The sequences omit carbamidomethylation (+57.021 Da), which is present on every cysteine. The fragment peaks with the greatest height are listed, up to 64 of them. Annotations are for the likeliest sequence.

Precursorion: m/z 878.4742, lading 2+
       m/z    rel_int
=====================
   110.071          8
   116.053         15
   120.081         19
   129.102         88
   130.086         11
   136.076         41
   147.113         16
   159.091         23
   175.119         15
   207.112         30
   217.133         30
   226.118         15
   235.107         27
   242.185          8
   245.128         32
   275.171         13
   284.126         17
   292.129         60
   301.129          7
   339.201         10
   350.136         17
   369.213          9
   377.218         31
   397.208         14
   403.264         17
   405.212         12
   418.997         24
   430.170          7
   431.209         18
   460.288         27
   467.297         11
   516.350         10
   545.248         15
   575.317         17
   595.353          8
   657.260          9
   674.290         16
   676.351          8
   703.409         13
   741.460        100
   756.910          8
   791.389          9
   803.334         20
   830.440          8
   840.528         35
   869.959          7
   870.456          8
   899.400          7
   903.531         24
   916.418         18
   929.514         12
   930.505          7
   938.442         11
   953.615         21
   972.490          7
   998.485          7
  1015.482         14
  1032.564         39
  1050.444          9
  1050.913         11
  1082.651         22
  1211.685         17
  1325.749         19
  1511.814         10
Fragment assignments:
741.460	y7+
129.102	y1-H2O+
840.528	y8+
245.128	b2+
217.133	a2+
159.091	immonium W
1082.651	y10+
953.615	y9+
803.334	b6+
1325.749	y12+
120.081	immonium F
916.418	b7+
431.209	b3+
403.264	y4+
1211.685	y11+
147.113	y1+
674.290	b5+
226.118	PQ internal
545.248	b4+
1015.482	b8+
275.171	y3+
467.297	PQIK internal
130.086	y1-NH3+
1511.814	y13+
516.350	y5+
339.201	PQI internal
657.260	b5-NH3+
870.456	p-NH3++ 13C
595.353	PQIKAG internal
242.185	IK internal
899.400	b7-NH3+
869.959	p-NH3++
301.129	WN internal
430.170	WNE internal
Peptide: PFWNEEIVPQIKAGK
Assignment confidence: 99%
Other candidates: -
Modified residues: none
Calculated mass: 1754.9356 Da
Precursor mass error: -1.0 ppm
Backbone bonds with an ion: 11 of 14
From protein: Phosphoglycerate mutase 2 (PGAM2, P15259)
Location: 165-179
Protein's organism: Homo sapiens

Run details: The sample material stems from Homo sapiens. These are HCD spectra.